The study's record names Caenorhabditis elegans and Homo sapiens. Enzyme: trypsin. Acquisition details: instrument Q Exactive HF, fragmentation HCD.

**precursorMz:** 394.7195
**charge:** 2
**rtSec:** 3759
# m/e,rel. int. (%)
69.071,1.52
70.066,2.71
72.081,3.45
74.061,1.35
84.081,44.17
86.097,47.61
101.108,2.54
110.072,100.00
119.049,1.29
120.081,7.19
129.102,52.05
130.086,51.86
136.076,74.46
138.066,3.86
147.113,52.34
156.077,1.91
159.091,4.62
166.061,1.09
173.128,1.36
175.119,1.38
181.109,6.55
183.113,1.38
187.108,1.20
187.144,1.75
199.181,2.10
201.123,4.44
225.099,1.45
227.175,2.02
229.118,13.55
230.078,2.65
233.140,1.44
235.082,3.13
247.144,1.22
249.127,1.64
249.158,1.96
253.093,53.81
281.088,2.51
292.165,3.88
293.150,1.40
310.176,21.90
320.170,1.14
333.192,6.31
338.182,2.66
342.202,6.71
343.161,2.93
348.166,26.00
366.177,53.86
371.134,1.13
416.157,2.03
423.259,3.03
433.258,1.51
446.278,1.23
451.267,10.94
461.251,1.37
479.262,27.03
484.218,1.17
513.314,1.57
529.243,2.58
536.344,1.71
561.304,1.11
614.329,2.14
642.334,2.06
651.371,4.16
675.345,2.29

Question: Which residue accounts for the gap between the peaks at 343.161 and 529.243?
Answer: Delta = 186.082; match: tryptophan (W) (residue mass 186.079).

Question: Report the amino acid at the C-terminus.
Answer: Lysine (K)

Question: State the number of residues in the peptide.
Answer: Number of residues: 7.

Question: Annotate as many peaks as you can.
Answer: y1 +K at 147.113, y3 +WL at 446.278, y6 +DGG at 675.345, y6++ at 338.182, b2 +LD at 229.118, b4 +GG at 343.161, b5 +W at 529.243, b6 +L at 642.334, y1-H2O at 129.102, y1-NH3 at 130.086, a2 at 201.123, a6 at 614.329, int. DGG at 230.078, int. DGGW at 416.157, imm(K-NH3) at 84.081, imm(L/I) at 86.097, imm(K) at 101.108, imm(W) at 159.091

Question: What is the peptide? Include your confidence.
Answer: LDGGWLK (0.90)

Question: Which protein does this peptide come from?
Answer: ATP-binding cassette sub-family A member 2 (ABCA2, Q9BZC7, Homo sapiens), residues 1429 to 1435.

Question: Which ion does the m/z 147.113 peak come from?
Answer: m/z 147.113, ion y1, the last residue (K), charge 1+.

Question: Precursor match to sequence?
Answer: Expected m/z 394.7187; deviation +2.0 ppm.

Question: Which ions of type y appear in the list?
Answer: y1, y3 and y6.